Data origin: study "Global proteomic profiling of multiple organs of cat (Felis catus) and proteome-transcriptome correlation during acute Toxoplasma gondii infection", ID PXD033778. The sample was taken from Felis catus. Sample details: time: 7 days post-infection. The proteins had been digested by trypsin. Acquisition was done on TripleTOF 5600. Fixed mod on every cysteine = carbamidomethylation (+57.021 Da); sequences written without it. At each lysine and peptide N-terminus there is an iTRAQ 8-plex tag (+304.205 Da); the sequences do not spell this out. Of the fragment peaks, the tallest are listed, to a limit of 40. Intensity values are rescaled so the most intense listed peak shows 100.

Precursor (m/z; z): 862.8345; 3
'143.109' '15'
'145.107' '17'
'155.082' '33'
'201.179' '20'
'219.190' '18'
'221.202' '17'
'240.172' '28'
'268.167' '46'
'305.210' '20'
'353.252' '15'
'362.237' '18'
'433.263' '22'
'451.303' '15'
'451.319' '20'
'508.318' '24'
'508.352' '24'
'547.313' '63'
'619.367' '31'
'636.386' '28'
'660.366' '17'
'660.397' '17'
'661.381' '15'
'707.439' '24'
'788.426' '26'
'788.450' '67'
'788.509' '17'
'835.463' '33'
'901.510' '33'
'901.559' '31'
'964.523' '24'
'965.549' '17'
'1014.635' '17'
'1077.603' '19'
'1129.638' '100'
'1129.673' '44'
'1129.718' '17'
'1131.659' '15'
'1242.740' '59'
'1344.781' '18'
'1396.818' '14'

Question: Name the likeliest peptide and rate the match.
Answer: GANIQLLDLPGIIEGAAQGK (confident, 99%)

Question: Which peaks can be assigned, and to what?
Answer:
| m/z | ion |
|---|---|
| 155.08 | internal PG |
| 268.17 | internal LPG |
| 305.21 | tag ion |
| 362.24 | b_1 |
| 433.26 | b_2 |
| 451.32 | y_1 |
| 547.31 | b_3 |
| 619.37 | y_3-NH3 |
| 636.39 | y_3 |
| 660.40 | b_4 |
| 707.44 | y_4 |
| 788.45 | b_5 |
| 964.52 | y_7 |
| 1014.64 | b_7 |
| 1077.60 | y_8 |
| 1129.64 | b_8 |
| 1242.74 | b_9 |
| 1344.78 | y_11 |
| 1396.82 | b_11 |

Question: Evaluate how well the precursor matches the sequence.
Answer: A theoretical m/z of 862.8407 puts the error at -7.2 ppm.